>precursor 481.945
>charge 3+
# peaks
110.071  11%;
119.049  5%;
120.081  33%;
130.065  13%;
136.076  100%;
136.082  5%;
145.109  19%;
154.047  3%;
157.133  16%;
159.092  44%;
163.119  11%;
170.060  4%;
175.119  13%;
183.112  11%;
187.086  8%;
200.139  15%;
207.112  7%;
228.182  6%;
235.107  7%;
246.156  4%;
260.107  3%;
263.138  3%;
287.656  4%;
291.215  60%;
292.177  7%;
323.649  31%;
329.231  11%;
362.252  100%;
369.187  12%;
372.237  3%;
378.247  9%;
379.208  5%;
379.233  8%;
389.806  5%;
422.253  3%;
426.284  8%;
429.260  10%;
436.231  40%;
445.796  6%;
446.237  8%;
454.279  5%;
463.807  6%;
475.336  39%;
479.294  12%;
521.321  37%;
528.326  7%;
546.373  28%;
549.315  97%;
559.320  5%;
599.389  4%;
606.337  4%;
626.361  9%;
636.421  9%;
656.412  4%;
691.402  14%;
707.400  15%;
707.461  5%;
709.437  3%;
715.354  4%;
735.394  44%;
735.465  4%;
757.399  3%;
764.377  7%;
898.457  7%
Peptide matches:
  [iTRAQ4plex]-FSGLWYAIAK[iTRAQ4plex] (prob. 99%)
Elemental formula: C66[13C]6H106N14[15N]2O15
Monoisotopic mass: 1442.8166 Da
Bond coverage: 9 of 9
Protein: Retinol-binding protein 4 (Rbp4, Q00724)
Taxon: Mus musculus
Order not shown by the fragments: none
Identified fragments: 120.08 (F immonium) | 136.08 (Y immonium) | 145.11 (tag ion) | 159.09 (W immonium) | 207.11 (int(YA-CO)) | 235.11 (int(YA)) | 291.22 (y1) | 292.18 (b1) | 362.25 (y2) | 379.21 (b2) | 436.23 (b3) | 475.34 (y3) | 521.32 (a4) | 546.37 (y4) | 549.32 (b4) | 707.40 (a5) | 709.44 (y5) | 735.39 (b5) | 898.46 (b6)

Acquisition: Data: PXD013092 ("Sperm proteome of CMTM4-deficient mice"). Taxonomy: Mus musculus. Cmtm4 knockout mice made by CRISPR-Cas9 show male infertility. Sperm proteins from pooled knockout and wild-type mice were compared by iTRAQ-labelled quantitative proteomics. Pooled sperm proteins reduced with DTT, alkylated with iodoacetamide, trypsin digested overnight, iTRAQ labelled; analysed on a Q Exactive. Sample details: material: sperm; itraq mix: Cmtm4 knockout and wild type. enzyme=trypsin. Instrument of acquisition: Q Exactive.